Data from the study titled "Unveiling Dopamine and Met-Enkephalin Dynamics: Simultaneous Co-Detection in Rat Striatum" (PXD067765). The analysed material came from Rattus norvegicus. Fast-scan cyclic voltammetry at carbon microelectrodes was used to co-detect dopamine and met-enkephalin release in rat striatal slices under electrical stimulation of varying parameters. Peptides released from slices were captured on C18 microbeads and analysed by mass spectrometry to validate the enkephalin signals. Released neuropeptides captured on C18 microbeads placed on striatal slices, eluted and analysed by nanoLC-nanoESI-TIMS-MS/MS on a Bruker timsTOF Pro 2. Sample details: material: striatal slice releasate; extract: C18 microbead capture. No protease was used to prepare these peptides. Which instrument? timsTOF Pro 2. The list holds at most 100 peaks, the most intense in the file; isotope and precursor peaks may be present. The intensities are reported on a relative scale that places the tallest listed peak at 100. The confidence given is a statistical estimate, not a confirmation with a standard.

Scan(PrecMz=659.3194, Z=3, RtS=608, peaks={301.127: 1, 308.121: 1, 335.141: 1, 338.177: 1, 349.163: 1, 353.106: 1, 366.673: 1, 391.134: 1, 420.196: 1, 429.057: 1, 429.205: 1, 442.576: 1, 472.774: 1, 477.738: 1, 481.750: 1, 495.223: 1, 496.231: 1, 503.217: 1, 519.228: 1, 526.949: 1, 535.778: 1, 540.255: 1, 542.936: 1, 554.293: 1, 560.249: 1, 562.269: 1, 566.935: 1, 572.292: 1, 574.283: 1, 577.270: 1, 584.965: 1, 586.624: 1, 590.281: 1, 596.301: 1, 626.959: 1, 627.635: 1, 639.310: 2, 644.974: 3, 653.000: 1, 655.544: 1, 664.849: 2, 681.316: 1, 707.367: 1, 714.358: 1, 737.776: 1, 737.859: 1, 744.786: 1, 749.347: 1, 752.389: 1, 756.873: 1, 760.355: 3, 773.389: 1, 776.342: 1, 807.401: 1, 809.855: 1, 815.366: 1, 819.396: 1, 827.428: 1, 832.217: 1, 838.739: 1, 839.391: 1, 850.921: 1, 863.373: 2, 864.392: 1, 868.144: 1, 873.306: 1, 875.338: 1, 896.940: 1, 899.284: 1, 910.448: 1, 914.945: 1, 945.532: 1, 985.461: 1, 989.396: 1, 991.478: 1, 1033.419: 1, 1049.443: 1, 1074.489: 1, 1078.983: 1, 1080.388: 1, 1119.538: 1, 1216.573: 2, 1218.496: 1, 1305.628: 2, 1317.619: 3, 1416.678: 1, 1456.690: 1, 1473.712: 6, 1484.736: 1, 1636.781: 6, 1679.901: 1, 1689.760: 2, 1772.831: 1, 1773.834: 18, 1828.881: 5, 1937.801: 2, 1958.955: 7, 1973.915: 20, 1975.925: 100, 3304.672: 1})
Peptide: TTHYGSLPQKSQRTQDE
Est. probability: 99%
Monoisotopic mass: 1974.9395 Da | Mass error: -1.6 ppm | Matched intensity: 64% | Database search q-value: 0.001 | Taxon: Rattus norvegicus | Observed mass: 1974.936 Da
Peaks accounted for: 308.12 int YGS, 391.13 y3, 420.20 b8-H2O(2+), 429.21 b8(2+), 503.22 b4, 560.25 b5, 760.36 b7, 776.34 y6, 839.39 b8-H2O, 863.37 y7, 914.95 b16(2+), 985.46 b9, 991.48 y8, 1119.54 y9, 1216.57 y10, 1416.68 y12, 1456.69 y13-NH3, 1473.71 y13, 1484.74 b13, 1636.78 y14, 1773.83 y15, 1828.88 b16, 1975.93 parent